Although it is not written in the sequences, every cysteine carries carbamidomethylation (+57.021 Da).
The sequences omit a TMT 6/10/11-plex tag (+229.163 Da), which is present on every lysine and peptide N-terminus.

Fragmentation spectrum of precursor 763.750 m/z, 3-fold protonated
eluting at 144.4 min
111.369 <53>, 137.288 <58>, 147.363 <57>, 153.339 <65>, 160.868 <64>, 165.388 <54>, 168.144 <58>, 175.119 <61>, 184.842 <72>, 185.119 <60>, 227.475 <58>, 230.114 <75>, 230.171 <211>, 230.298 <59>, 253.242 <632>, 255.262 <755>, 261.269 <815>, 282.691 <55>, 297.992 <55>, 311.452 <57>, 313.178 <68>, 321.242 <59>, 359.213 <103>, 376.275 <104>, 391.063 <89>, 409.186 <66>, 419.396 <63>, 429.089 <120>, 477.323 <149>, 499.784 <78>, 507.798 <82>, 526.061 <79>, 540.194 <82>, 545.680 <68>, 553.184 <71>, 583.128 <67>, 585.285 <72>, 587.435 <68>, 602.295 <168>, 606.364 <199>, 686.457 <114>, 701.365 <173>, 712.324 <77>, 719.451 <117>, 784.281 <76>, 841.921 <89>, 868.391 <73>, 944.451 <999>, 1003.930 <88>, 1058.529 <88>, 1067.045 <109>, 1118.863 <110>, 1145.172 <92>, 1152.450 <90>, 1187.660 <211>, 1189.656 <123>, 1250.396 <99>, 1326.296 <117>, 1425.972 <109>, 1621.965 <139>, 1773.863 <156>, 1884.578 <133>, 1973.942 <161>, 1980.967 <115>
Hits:
#1 ENEVQDLRDELIETK	99%
Modifications: only the fixed ones; Formula: C92[13C]8H167N23[15N]2O35; Backbone bonds with an ion: 8 of 14; From protein: Mitochondria-eating protein (MGAL_10B062351, A0A8B6E895)
Annotation:
111.369 <53> [unknown], 137.288 <58> [unknown], 147.363 <57> [unknown], 153.339 <65> [unknown], 160.868 <64> [unknown], 165.388 <54> [unknown], 168.144 <58> [unknown], 175.119 <61> [unknown], 184.842 <72> [unknown], 185.119 <60> [unknown], 227.475 <58> [unknown], 230.114 <75> [unknown], 230.171 <211> [tag ion], 230.298 <59> [unknown], 253.242 <632> [unknown], 255.262 <755> [unknown], 261.269 <815> [unknown], 282.691 <55> [unknown], 297.992 <55> [unknown], 311.452 <57> [unknown], 313.178 <68> [unknown], 321.242 <59> [unknown], 359.213 <103> [b1], 376.275 <104> [y1], 391.063 <89> [unknown], 409.186 <66> [unknown], 419.396 <63> [unknown], 429.089 <120> [unknown], 477.323 <149> [y2], 499.784 <78> [unknown], 507.798 <82> [unknown], 526.061 <79> [unknown], 540.194 <82> [unknown], 545.680 <68> [unknown], 553.184 <71> [unknown], 583.128 <67> [unknown], 585.285 <72> [unknown], 587.435 <68> [unknown], 602.295 <168> [b3], 606.364 <199> [y3], 686.457 <114> [unknown], 701.365 <173> [b4], 712.324 <77> [unknown], 719.451 <117> [y4], 784.281 <76> [unknown], 841.921 <89> [unknown], 868.391 <73> [unknown], 944.451 <999> [b6], 1003.930 <88> [unknown], 1058.529 <88> [unknown], 1067.045 <109> [unknown], 1118.863 <110> [unknown], 1145.172 <92> [unknown], 1152.450 <90> [unknown], 1187.660 <211> [unknown], 1189.656 <123> [unknown], 1250.396 <99> [unknown], 1326.296 <117> [unknown], 1425.972 <109> [unknown], 1621.965 <139> [unknown], 1773.863 <156> [unknown], 1884.578 <133> [unknown], 1973.942 <161> [unknown], 1980.967 <115> [unknown]

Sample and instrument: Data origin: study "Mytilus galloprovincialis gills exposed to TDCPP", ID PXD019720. Sample from Mytilus galloprovincialis. Experimental condition: run type: fraction series; material: gills; mixed conditions: control, solvent control (acetone) and TDCPP 10 µg/L at 7 and 28 days; extract: high pH reversed-phase peptide fraction; fraction: fraction 1. Protein cleavage by trypsin. MS used: LTQ Orbitrap Elite.